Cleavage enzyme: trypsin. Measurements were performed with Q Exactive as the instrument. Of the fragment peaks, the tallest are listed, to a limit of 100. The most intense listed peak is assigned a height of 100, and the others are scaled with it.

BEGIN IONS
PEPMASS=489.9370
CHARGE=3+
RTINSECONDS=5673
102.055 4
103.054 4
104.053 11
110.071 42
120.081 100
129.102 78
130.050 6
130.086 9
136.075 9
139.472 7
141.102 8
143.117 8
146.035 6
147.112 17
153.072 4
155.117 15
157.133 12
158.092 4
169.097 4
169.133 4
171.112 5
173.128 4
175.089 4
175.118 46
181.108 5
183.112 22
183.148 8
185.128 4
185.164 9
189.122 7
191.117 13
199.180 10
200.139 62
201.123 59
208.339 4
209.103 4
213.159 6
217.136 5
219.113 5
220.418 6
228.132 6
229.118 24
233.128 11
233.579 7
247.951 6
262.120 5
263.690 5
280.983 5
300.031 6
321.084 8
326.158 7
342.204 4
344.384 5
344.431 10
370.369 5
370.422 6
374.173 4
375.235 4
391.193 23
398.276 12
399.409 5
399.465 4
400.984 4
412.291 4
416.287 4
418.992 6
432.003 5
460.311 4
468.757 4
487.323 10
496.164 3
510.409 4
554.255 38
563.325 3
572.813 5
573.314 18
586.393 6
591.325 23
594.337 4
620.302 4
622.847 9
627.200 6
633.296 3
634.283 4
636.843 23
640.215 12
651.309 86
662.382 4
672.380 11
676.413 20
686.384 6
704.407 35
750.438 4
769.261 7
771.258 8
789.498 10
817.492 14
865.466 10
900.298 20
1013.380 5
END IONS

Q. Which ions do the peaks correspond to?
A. 175.118 -> y1 +R; 391.193 -> y3 +TD; 554.255 -> y4 +Y; 651.309 -> y5 +P; 326.158 -> y5^2; 591.325 -> b5; 704.407 -> b6 +L; 817.492 -> b7 +L; 158.092 -> y1-NH3; 633.296 -> y5-H2O; 634.283 -> y5-NH3; 573.314 -> b5-H2O; 563.325 -> a5; 676.413 -> a6; 789.498 -> a7; 136.075 -> Y immonium

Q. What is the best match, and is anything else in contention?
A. {"ARYLSLLPYTDR": "very strong, 99%"}

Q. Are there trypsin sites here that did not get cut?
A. 1 left uncut: after R2.

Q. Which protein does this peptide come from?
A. Small ribosomal subunit protein bS18 (rpsR, P0A7T9, Escherichia coli), residues 62 to 73.